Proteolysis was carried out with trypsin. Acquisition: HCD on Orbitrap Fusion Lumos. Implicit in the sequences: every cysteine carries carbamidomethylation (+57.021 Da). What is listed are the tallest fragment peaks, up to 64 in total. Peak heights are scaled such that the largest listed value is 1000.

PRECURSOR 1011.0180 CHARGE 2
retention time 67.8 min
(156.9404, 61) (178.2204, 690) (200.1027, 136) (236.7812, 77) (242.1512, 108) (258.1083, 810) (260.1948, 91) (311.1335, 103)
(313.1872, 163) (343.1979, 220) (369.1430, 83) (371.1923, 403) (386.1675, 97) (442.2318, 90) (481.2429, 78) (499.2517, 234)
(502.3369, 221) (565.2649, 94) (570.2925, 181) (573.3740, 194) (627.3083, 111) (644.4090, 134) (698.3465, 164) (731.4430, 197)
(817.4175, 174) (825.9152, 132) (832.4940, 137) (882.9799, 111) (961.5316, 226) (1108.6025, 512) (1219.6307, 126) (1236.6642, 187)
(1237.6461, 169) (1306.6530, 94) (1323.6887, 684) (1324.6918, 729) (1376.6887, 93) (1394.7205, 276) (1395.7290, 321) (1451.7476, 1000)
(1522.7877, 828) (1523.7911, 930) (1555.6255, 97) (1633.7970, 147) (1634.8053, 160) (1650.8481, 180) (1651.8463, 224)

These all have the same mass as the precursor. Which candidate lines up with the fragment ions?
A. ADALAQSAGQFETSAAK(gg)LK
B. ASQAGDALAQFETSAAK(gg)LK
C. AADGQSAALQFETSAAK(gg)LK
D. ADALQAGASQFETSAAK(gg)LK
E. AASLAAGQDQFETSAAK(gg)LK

Choice D, ADALQAGASQFETSAAK(gg)LK. Number of matched b and y ions: 16 for A, 9 for B, 10 for C, 21 for D and 10 for E.

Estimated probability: 0.99
Marked peaks:
y2	260.1948
y3	502.3369
y4	573.3740
y5	644.4090
y6	731.4430
y7	832.4940
y8	961.5316
y9	1108.6025
y10	1236.6642
y11	1323.6887
y12	1394.7205
y13	1451.7476
y14	1522.7877
y15	1650.8481
y15++	825.9152
b3	258.1083
b4	371.1923
b5	499.2517
b6	570.2925
b7	627.3083
b8	698.3465
y10-NH3	1219.6307
y11-NH3	1306.6530
y15-NH3	1633.7970
y15-NH3++	817.4175
b5-H2O	481.2429
a4	343.1979
int. QA	200.1027
int. LQ	242.1512
int. ALQ	313.1872
y11 iso1	1324.6918
y12 iso1	1395.7290
y14 iso1	1523.7911
y15-NH3 iso1	1634.8053
y15 iso1	1651.8463